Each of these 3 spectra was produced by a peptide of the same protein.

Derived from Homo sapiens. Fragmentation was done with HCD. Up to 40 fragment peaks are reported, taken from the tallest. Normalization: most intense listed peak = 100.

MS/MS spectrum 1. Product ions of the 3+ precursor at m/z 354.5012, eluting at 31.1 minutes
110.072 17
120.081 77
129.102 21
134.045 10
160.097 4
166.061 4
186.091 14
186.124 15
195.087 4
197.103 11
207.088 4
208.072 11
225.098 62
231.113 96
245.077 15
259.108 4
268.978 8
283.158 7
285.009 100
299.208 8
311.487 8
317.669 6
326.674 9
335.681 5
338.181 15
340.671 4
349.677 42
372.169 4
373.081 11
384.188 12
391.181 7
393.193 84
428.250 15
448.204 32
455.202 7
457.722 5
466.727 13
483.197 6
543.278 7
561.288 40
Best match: EFSHLGKED (prob. 0.99)
Fragment annotation: 393.193: y7++, 120.081: imm F, 225.098: int(SH), 349.677: y6++, 561.288: y5+, 448.204: y4+, 110.072: imm H, 428.250: int(LGKE), 338.181: int(SHL), 245.077: y2-H2O+, 186.124: int(GK), 466.727: y8++, 384.188: y7-H2O++, 197.103: int(SH-CO), 134.045: y1+, 299.208: int(LGK), 311.487: y8+++, 543.278: y5-H2O+, 391.181: y3+, 483.197: b4-H2O+, 457.722: y8-H2O++, 372.169: int(FSH), 207.088: int(SH-H2O), 340.671: y6-H2O++, 259.108: b2-H2O+

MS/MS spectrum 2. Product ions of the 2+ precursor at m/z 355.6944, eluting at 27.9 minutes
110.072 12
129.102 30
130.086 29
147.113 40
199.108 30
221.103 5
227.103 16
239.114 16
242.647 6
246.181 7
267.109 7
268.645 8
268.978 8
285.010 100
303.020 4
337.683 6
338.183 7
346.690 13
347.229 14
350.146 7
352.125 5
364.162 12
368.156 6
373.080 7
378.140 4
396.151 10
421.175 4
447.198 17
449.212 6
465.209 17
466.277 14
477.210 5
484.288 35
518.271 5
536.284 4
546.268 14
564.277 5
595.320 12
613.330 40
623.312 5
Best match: PEHTVK (prob. 0.99)
Fragment annotation: 147.113: y1+, 613.330: y5+, 484.288: y4+, 199.108: a2+, 129.102: y1-H2O+, 130.086: y1-NH3+, 447.198: b4-H2O+, 465.209: b4+, 239.114: int(HT), 227.103: b2+, 546.268: b5-H2O+, 347.229: y3+, 466.277: y4-H2O+, 346.690: precursor-H2O++, 595.320: y5-H2O+, 110.072: imm H, 364.162: b3+, 350.146: int(EHT-H2O), 246.181: y2+, 338.183: int(HTV), 267.109: int(EH), 242.647: y4++, 368.156: int(EHT), 564.277: b5+, 221.103: int(HT-H2O), 536.284: a5+

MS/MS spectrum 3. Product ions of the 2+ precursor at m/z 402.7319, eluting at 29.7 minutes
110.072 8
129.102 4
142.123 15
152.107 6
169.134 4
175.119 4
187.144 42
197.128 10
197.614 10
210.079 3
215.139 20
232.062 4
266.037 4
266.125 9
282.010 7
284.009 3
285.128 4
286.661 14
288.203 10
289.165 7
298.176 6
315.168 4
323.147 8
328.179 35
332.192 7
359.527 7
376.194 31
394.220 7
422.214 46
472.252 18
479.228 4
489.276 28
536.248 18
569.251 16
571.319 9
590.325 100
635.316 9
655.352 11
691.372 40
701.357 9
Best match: LTTLSNR (prob. 0.99)
Fragment annotation: 590.325: y5+, 187.144: a2+, 691.372: y6+, 376.194: y3+, 489.276: y4+, 215.139: b2+, 472.252: y4-NH3+, 286.661: y5-H2O++, 197.128: b2-H2O+, 394.220: precursor-NH3++, 289.165: y2+, 298.176: b3-H2O+, 175.119: y1+, 315.168: int(LSN)

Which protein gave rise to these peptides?
Vitamin D-binding protein (GC, P02774).

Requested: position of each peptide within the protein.
EFSHLGKED (31-39), LTTLSNR (212-218), PEHTVK (279-284).

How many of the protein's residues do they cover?
Covered residues: 22/474 (5%).